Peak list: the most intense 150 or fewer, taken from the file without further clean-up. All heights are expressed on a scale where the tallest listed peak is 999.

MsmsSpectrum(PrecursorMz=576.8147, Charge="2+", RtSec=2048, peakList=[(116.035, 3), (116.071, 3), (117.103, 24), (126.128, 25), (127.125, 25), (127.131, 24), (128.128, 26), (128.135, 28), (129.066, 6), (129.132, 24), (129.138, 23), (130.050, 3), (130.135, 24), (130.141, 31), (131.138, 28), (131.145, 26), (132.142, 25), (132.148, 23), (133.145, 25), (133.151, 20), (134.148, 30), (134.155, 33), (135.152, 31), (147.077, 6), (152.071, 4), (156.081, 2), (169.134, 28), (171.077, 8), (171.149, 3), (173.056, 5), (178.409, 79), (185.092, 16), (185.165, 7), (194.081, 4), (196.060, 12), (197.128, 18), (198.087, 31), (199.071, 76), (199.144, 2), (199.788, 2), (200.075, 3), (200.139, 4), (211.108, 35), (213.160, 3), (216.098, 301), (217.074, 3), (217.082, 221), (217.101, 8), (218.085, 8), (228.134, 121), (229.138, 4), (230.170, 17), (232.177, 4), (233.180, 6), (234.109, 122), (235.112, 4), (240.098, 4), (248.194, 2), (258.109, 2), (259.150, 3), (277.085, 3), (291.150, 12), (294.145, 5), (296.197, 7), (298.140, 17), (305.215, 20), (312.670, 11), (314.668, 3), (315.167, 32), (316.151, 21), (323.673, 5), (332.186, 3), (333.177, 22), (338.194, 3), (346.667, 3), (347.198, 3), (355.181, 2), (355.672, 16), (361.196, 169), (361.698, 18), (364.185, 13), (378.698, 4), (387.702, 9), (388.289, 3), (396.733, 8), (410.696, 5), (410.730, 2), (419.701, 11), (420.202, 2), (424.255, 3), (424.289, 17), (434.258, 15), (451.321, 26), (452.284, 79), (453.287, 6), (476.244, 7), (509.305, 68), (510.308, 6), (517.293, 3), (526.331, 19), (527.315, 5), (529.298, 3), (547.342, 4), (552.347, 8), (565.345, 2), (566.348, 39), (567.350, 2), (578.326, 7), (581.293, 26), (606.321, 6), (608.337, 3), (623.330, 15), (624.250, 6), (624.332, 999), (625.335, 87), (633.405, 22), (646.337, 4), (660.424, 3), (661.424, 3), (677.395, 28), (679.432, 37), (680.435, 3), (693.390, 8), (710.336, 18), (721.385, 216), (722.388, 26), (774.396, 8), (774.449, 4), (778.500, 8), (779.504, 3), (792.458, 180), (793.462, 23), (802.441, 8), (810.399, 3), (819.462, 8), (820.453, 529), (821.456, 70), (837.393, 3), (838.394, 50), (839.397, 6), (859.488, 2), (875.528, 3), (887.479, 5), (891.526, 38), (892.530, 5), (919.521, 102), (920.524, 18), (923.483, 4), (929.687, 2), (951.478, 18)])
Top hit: (tmtpro)-FGDPVVQS, almost certain
Modified residues: a TMTpro tag on the N-terminus
Formula: C46[13C]7H82N10[15N]2O16
Theoretical neutral mass: 1151.6147 Da
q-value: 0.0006
Source protein: Heat shock 70 kDa protein 1A (HSPA1A, P0DMV8)
Location: 78-85
Taxon: Homo sapiens
Measured neutral mass: 1151.615 Da
Fragment annotation: 624.33 (b3+), 820.45 (b5+), 216.10 (y2-H2O+), 217.08 (y2-NH3+), 721.39 (b4+), 792.46 (a5+), 234.11 (y2+), 228.13 (internal VQ), 919.52 (b6+), 625.34 (b3+ iso1), 452.28 (b1+), 821.46 (b5+ iso1), 509.31 (b2+), 891.53 (a6+), 134.16 (tag reporter), 315.17 (y3-H2O+), 130.14 (tag reporter), 135.15 (tag reporter), 134.15 (tag reporter), 169.13 (internal PV-CO), 131.14 (tag reporter), 128.14 (tag reporter), 128.13 (tag reporter), 131.15 (tag reporter), 722.39 (b4+ iso1), 127.13 (tag reporter), 126.13 (tag reporter), 133.15 (tag reporter), 132.14 (tag reporter), 129.13 (tag reporter), 127.13 (tag reporter), 130.14 (tag reporter), 793.46 (a5+ iso1), 132.15 (tag reporter), 129.14 (tag reporter), 333.18 (y3+), 316.15 (y3-NH3+), 133.15 (tag reporter), 305.22 (tag ion), 197.13 (internal PV), 920.52 (b6+ iso1), 424.29 (a1+), 218.09 (y2-NH3+ iso1), 802.44 (b5-H2O+), 693.39 (a4+), 217.10 (y2-H2O+ iso1), 296.20 (internal PVV), 606.32 (b3-H2O+), 510.31 (b2+ iso1), 453.29 (b1+ iso1), 892.53 (a6+ iso1), 173.06 (internal GD), 200.14 (internal VQ-CO), 235.11 (y2+ iso1), 229.14 (internal VQ iso1), 529.30 (y5+), 171.15 (internal VV-CO), 424.26 (internal PVVQ), 199.14 (internal VV)

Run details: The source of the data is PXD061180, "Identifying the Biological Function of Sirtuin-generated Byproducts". Sampled organism(s): Homo sapiens. Experimental condition: strain: HCT116; material: cell lysate; extract: soluble fraction after 48-58 °C heat gradient; multiplexed treatments: water control, O-acetyl-ADP-ribose, ADP-ribose, nicotinamide, NAD, AMP (1 mM each). The proteins underwent trypsin digestion. The mass spectrometer used was Orbitrap Fusion Lumos, with HCD as the fragmentation method.